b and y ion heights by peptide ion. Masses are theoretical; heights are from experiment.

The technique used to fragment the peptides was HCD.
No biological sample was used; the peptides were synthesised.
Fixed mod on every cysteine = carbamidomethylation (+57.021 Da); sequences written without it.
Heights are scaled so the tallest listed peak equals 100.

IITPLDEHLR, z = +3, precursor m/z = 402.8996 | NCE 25
175.119 5 y1
227.175 16 b2
277.656 2 y4 2+
288.203 4 y2
328.223 2 b3
335.169 1 y5 2+
391.711 10 y6 2+
425.262 5 y3
440.238 100 y7 2+
490.762 74 y8 2+
547.304 1 y9 2+
554.305 8 y4
669.331 26 y5
782.416 18 y6
879.468 12 y7

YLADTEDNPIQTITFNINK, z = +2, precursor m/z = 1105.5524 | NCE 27
261.156 28 y2
277.155 23 b2
348.192 10 b3
374.240 10 y3
463.219 9 b4
488.283 34 y4
635.351 27 y5
693.309 3 b6
736.399 70 y6
808.336 17 b7
849.483 18 y7
922.379 21 b8
950.531 45 y8
967.479 5 y17 2+
1078.589 33 y9
1132.516 9 b10
1191.673 9 y10
1260.574 5 b11
1288.726 100 y11
1361.622 4 b12
1402.769 25 y12
1517.796 20 y13
1646.838 10 y14
1747.886 9 y15
1862.913 4 y16
1933.950 4 y17

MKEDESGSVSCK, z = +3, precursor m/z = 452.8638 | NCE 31
147.113 12 y1
247.126 7 y4 2+
252.610 2 b4 2+
260.143 5 b2
290.642 3 y5 2+
307.143 22 y2
317.131 1 b5 2+
319.152 1 y6 2+
360.647 2 b6 2+
362.668 1 y7 2+
389.185 3 b3
394.175 100 y3
493.244 42 y4
504.212 9 b4
580.276 30 y5
613.272 10 y11 2+
633.255 8 b5
637.297 34 y6
720.287 4 b6
724.329 10 y7
777.308 6 b7
864.340 6 b8
968.399 2 y9
1097.442 1 y10

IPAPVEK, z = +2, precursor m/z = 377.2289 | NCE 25
147.113 2 y1
211.144 3 b2
236.642 2 y4 2+
276.155 3 y2
320.687 100 y6 2+
472.277 27 y4
543.314 15 y5
640.366 54 y6

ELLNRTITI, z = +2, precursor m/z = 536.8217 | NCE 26
132.102 25 y1
233.150 100 y2
243.134 26 b2
346.234 1 y3
356.218 2 b3
364.208 3 b6 2+
415.758 5 y7 2+
420.751 3 b7 2+
471.274 9 b8 2+
472.300 2 y8 2+
603.382 7 y5
626.362 3 b5
717.425 33 y6
727.410 10 b6
830.509 54 y7
840.494 57 b7
941.541 16 b8
943.594 1 y8